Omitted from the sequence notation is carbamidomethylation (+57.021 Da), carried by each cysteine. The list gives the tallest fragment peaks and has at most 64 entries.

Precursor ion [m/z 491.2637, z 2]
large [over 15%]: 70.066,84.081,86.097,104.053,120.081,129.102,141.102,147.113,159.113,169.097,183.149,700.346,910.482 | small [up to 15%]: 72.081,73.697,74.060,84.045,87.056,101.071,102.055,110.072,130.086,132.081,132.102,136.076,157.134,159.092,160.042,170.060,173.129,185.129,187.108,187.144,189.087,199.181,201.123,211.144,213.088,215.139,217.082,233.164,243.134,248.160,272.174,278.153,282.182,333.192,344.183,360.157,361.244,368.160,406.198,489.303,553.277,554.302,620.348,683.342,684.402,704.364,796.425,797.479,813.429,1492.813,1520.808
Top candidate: APIFGYWK
Match probability: 99%
Modifications: none; Cleavages seen: 6 of 7; Measured neutral mass: 980.513 Da
Fragment annotation: 70.07 = immonium P; 84.08 = immonium K-NH3; 86.10 = immonium L/I; 120.08 = immonium F; 129.10 = y1-H2O; 130.09 = y1-NH3; 136.08 = immonium Y; 141.10 = a2; 147.11 = y1; 159.09 = immonium W; 169.10 = b2; 183.15 = internal PI-CO; 211.14 = internal PI; 282.18 = b3; 333.19 = y2; 368.16 = internal FGY; 553.28 = y4; 700.35 = y5; 813.43 = y6; 910.48 = y7

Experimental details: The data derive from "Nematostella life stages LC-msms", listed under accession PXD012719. The biological material was derived from Nematostella vectensis. Digestion enzyme: trypsin. MS/MS acquired on Q Exactive. Note that fragments of known charge are reported as if singly charged.